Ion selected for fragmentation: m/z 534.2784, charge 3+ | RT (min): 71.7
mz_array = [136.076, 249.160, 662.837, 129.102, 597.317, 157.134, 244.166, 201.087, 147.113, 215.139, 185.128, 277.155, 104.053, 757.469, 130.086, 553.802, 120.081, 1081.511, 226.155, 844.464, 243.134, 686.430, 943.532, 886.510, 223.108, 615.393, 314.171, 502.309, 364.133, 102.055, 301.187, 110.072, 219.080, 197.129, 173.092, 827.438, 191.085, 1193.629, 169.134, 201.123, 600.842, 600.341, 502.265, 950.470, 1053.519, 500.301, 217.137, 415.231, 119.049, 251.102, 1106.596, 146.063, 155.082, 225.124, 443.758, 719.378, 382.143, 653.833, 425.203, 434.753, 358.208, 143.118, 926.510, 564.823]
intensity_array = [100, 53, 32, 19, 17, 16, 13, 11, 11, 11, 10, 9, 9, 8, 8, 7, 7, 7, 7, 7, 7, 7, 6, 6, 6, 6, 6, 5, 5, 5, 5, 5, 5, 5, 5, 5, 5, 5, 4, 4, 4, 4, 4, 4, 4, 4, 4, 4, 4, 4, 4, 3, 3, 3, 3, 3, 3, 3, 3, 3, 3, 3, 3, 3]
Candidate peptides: {"YIMSYVSRVSGGGPK": "confident"}
Modifications: none
Calculated monoisotopic mass: 1599.8079 Da
Bond coverage: 12 of 14
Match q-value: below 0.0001
Protein match: Unconventional myosin-Ie (Myo1e, E9Q634)
Taxon: Mus musculus
Precursor neutral mass: 1599.813 Da
Order not fixed by the main ion series: S7-V9
Fragment assignments:
104.053,imm. M
129.102,y1-H2O
130.086,y1-NH3
136.076,imm. Y
147.113,y1
155.082,internal GP
191.085,internal MS-CO
219.080,internal MS
223.108,internal SY-CO
226.155,y2-H2O
244.166,y2
249.160,a2
251.102,internal SY
277.155,b2
301.187,y3
358.208,y4
364.133,internal MSY-H2O
382.143,internal MSY
415.231,y5
502.265,y6
553.802,y11++
597.317,y12++
653.833,y13-H2O++
662.837,y13++
719.378,y14++
827.438,y9-NH3
844.464,y9
926.510,y10-NH3
943.532,y10
1106.596,y11
1193.629,y12

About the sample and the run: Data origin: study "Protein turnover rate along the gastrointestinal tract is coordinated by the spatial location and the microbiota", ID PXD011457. Sample source (organism): Mus musculus. Sample conditions: fraction: SAX fraction pH 11. Enzyme: trypsin. Fragmentation was done with HCD.